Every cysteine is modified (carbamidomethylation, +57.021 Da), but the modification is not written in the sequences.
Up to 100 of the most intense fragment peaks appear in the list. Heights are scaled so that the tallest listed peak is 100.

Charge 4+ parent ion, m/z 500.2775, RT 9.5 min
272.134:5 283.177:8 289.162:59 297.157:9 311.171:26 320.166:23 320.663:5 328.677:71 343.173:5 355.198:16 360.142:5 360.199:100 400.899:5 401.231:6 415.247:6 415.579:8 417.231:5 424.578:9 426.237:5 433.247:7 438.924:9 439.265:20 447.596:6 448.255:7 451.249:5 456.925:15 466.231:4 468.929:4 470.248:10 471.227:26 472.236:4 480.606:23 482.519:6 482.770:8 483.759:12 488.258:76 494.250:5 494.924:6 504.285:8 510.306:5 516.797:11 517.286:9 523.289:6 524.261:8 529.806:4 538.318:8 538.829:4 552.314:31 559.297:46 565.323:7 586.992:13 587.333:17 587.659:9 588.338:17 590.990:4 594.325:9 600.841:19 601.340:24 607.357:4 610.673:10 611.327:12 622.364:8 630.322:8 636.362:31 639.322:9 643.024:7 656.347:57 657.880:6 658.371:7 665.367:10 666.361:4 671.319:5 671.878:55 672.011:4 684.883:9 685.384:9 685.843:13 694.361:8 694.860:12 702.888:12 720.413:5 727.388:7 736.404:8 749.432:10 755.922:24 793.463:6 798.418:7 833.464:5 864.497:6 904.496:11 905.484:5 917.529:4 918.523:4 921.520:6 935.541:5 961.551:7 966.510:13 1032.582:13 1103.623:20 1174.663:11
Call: APAPEKPAAAKPAAAPAQAGGR
Probability: 0.99
Modifications: none
Elemental formula: C87H144N28O26
Precursor mass error: +0.1 ppm
Matched intensity: 68%
Bonds covered: 16 of 21
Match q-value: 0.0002
Organism: Myxococcus xanthus
Residues the ladder does not order: P4-E5, P7-A9, G20-R22
Peaks accounted for: {"272.134": "y3-NH3", "289.162": "y3", "297.157": "int. PAQ", "311.171": "int. PAAA", "320.166": "y7-NH3²⁺", "328.677": "y7²⁺", "343.173": "y4-NH3", "355.198": "int. PEK", "360.199": "y4", "400.899": "b13³⁺", "401.231": "b13³⁺ iso1", "417.231": "b9²⁺", "424.578": "b14³⁺", "426.237": "int. APEK", "439.265": "int. PAAAK", "448.255": "b15³⁺", "466.231": "b5", "468.929": "y16³⁺", "471.227": "y5-NH3", "480.606": "b16³⁺", "482.519": "y21⁴⁺", "482.770": "y21⁴⁺ iso1", "483.759": "y11²⁺", "488.258": "y5", "504.285": "b17³⁺", "516.797": "b11²⁺", "523.289": "int. PAPEK", "559.297": "y6", "565.323": "b12²⁺", "586.992": "y19³⁺", "594.325": "b6", "600.841": "b13²⁺", "601.340": "b13²⁺ iso1", "610.673": "y20³⁺", "636.362": "b14²⁺", "639.322": "y7-NH3", "643.024": "y21³⁺", "656.347": "y7", "671.878": "b15²⁺", "702.888": "y16²⁺", "720.413": "b16²⁺", "727.388": "y8", "755.922": "b17²⁺", "798.418": "y9", "904.496": "b10", "966.510": "y11", "1032.582": "b11"}

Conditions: Sample from Myxococcus xanthus DK 1622. Conditions of this sample: strain: DK1622 background; material: cells. The protease here was trypsin. Fragment spectra were generated by HCD and measured on Orbitrap Exploris 480.